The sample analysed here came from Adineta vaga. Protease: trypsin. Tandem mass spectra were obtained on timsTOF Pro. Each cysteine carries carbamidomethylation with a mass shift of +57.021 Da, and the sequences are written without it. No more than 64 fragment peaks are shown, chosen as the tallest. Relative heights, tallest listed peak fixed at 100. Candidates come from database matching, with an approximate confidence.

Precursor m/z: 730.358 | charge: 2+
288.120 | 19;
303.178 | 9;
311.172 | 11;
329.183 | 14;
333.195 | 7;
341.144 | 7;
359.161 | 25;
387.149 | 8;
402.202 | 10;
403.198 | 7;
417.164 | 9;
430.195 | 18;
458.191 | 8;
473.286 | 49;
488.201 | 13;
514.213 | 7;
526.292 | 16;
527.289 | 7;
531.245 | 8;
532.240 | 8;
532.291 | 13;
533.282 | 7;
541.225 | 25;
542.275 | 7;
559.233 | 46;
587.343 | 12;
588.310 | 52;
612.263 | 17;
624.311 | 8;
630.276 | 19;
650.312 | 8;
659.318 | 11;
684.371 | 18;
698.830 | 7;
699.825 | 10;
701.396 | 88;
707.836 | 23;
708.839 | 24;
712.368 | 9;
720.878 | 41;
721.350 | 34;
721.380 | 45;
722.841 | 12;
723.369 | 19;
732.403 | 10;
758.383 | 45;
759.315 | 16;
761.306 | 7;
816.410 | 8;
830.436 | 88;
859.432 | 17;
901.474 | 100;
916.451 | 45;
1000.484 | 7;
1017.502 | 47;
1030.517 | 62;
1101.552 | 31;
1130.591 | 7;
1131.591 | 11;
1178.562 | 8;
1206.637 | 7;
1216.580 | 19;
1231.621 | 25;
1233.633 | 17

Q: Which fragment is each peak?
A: y2 +QR (303.178), y4 +GL (473.286), y5 +N[Deamidated] (588.310), y6 +L (701.396), y7 +E (830.436), y8 +A (901.474), y9 +E (1030.517), y10 +A (1101.552), y11 +D (1216.580), y12^2 +T (659.318), b4 (359.161), b5 +A (430.195), b6 +E (559.233), b7 +A (630.276), b8 +E (759.315), y6-NH3 (684.371), y10-H2O^2 (542.275), y12-H2O^2 (650.312), b4-H2O (341.144), b6-H2O (541.225), b7-H2O (612.263), a5 (402.202), a6 (531.245), p-H2O^2 (721.350), internal ATD (288.120), internal DAEA (387.149), internal TDAE (417.164)

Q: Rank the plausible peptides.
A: AATDAEAELN[Deamidated]GLQR 99%

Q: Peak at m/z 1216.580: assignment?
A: It is y11 at m/z 1216.580: the last 11 residues (DAEAELNGLQR), charge 1+.

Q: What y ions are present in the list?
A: y2, y4, y5, y6, y7, y8, y9, y10, y11 and y12.